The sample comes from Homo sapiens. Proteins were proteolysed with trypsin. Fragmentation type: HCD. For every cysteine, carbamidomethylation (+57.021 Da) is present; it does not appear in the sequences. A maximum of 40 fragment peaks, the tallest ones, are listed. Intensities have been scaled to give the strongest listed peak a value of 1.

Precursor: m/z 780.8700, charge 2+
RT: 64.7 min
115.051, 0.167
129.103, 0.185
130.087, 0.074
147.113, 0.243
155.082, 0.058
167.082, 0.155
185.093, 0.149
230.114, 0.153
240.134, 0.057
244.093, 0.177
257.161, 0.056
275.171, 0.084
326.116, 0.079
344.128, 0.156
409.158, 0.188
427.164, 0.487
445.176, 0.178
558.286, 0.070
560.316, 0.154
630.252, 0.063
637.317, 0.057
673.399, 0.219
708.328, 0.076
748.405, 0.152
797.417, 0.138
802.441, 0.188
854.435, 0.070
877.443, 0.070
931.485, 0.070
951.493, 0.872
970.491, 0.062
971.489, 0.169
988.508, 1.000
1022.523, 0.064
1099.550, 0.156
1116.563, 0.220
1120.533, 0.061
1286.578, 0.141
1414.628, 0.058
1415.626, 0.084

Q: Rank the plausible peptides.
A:
  [Gln->pyro-Glu]-QMTTQGEELREQK (99%)

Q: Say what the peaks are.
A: 147.113 (y1); 275.171 (y2); 560.316 (y4); 673.399 (y5); 802.441 (y6); 931.485 (y7); 988.508 (y8); 1116.563 (y9); 344.128 (b3); 445.176 (b4); 630.252 (b6); 1286.578 (b11); 1414.628 (b12); 129.103 (y1-H2O); 130.087 (y1-NH3); 257.161 (y2-H2O); 970.491 (y8-H2O); 971.489 (y8-NH3); 326.116 (b3-H2O); 427.164 (b4-H2O); 230.114 (TQ internal); 1415.626 (b12 iso1)

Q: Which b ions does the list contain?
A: b3, b4, b6, b11 and b12.

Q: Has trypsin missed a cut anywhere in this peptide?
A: 1; cleavage was missed after R10.

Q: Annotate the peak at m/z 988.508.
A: m/z: 988.508 | Ion: y8 | Description: the last 8 residues (GEELREQK), charge 1+

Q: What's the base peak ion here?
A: m/z 988.508: y8, the last 8 residues (GEELREQK), charge 1+.